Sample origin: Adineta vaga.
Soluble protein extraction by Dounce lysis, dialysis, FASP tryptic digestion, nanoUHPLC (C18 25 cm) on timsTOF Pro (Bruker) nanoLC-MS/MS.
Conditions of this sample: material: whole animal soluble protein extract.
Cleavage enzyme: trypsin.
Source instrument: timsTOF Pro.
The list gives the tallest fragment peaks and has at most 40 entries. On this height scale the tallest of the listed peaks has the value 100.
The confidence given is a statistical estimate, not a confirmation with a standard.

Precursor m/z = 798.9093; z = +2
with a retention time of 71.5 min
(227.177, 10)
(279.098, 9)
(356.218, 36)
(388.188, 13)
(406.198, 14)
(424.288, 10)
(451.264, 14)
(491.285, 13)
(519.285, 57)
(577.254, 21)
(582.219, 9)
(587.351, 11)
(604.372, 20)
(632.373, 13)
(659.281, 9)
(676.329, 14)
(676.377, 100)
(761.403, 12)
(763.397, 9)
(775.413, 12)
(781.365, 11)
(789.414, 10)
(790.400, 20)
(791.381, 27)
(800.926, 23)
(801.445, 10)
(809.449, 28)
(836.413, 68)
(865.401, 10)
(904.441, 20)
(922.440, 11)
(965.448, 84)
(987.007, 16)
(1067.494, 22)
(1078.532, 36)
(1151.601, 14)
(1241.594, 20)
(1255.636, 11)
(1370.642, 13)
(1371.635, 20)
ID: LLEYLEC[+57.0215]PQYLR
Conf.: firm
Modifications: carbamidomethylation on C7
Chemical formula: C73H113N17O21S
Precursor error: +1.4 ppm
Intensity explained: 64%
Residues whose order the peaks leave open: P8-Q9, Y10-R12
Peak identities:
(227.177, 10) = b2
(279.098, 9) = n/a
(356.218, 36) = b3
(388.188, 13) = internal-LEY-H2O
(406.198, 14) = internal-LEY
(424.288, 10) = n/a
(451.264, 14) = y3
(491.285, 13) = a4
(519.285, 57) = b4
(577.254, 21) = n/a
(582.219, 9) = n/a
(587.351, 11) = n/a
(604.372, 20) = a5
(632.373, 13) = b5
(659.281, 9) = n/a
(676.329, 14) = n/a
(676.377, 100) = y5
(761.403, 12) = b6
(763.397, 9) = n/a
(775.413, 12) = n/a
(781.365, 11) = n/a
(789.414, 10) = n/a
(790.400, 20) = p-NH3²⁺
(791.381, 27) = n/a
(800.926, 23) = n/a
(801.445, 10) = n/a
(809.449, 28) = n/a
(836.413, 68) = y6
(865.401, 10) = n/a
(904.441, 20) = n/a
(922.440, 11) = n/a
(965.448, 84) = y7
(987.007, 16) = n/a
(1067.494, 22) = n/a
(1078.532, 36) = y8
(1151.601, 14) = n/a
(1241.594, 20) = y9
(1255.636, 11) = n/a
(1370.642, 13) = y10
(1371.635, 20) = y10 M+1
Further peaks fit a co-eluting peptide: LLTAMYDLVGETDR (2+), giving 577.254 y5, 676.329 y6, 789.414 y7, 904.441 y8, 1067.494 y9